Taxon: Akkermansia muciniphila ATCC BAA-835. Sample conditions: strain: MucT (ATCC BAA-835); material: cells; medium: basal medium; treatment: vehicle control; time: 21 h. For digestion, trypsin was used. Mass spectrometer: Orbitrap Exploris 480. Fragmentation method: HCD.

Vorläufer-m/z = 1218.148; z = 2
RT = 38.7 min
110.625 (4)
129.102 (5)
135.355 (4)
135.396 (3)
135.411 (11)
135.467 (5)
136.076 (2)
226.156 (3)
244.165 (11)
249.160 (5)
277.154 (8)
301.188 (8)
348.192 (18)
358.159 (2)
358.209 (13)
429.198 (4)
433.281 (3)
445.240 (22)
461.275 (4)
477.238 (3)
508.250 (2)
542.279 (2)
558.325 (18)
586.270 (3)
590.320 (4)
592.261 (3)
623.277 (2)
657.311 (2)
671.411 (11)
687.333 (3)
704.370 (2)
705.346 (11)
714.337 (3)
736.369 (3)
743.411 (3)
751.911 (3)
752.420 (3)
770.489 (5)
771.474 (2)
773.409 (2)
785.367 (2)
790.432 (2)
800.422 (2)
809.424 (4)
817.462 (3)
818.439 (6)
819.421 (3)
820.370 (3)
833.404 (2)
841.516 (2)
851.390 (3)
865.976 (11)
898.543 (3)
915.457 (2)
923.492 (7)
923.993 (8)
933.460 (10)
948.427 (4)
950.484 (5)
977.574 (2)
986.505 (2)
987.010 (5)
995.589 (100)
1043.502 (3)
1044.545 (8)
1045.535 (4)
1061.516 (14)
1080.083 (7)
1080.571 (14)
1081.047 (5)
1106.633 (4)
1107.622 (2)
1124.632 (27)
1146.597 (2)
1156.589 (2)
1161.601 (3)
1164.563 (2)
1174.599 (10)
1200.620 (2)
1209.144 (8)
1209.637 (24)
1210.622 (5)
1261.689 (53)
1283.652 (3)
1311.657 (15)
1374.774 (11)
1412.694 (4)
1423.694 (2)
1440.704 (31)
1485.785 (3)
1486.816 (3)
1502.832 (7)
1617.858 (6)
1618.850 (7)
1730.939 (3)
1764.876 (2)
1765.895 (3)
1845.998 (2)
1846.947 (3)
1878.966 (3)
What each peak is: 244.165 y2+ +PK | 301.188 y3+ +G | 358.209 y4+ +G | 445.240 y5+ +S | 558.325 y6+ +L | 671.411 y7+ +I | 841.516 y9+ +AV | 898.543 y10+ +G | 995.589 y11+ +P | 1124.632 y12+ +E | 1261.689 y13+ +H | 1374.774 y14+ +I | 1502.832 y15+ +Q | 751.911 y15++ | 1617.858 y16+ +D | 809.424 y16++ | 1730.939 y17+ +L | 865.976 y17++ | 923.492 y18++ +D | 1044.545 y20++ +LE | 1080.083 y21++ +A | 1161.601 y22++ +Y | 277.154 b2+ +LY | 348.192 b3+ +A | 461.275 b4+ +L | 590.320 b5+ +E | 705.346 b6+ +D | 818.439 b7+ +L | 933.460 b8+ +D | 1061.516 b9+ +Q | 1174.599 b10+ +I | 1311.657 b11+ +H | 1440.704 b12+ +E | 833.404 b15++ +PGA | 1764.876 b16+ +V | 129.102 y1-H2O+ | 226.156 y2-H2O+ | 977.574 y11-H2O+ | 1106.633 y12-H2O+ | 743.411 y15-NH3++ | 687.333 b6-H2O+ | 800.422 b7-H2O+ | 915.457 b8-H2O+ | 1043.502 b9-H2O+ | 1156.589 b10-H2O+ | 249.160 a2+ | 433.281 a4+ | 790.432 a7+ | 1146.597 a10+ | 1209.144 prec-H2O++ | 1209.637 prec-NH3++ | 358.159 internal-LED | 429.198 internal-ALED | 477.238 internal-YALE | 508.250 internal-QIHE | 136.076 immonium Y | 752.420 y15++ isotope | 923.993 y18++ isotope | 1618.850 y16+ isotope | 1765.895 b16+ isotope
Best match: LYALEDLDQIHEPGAVILSGGPK
ID confidence: 99%
Calculated monoisotopic mass: 2434.2744 Da; Share of listed intensity explained: 80%; Bond coverage: 21 of 22; Protein's organism: Akkermansia muciniphila; Neutral mass: 2434.281 Da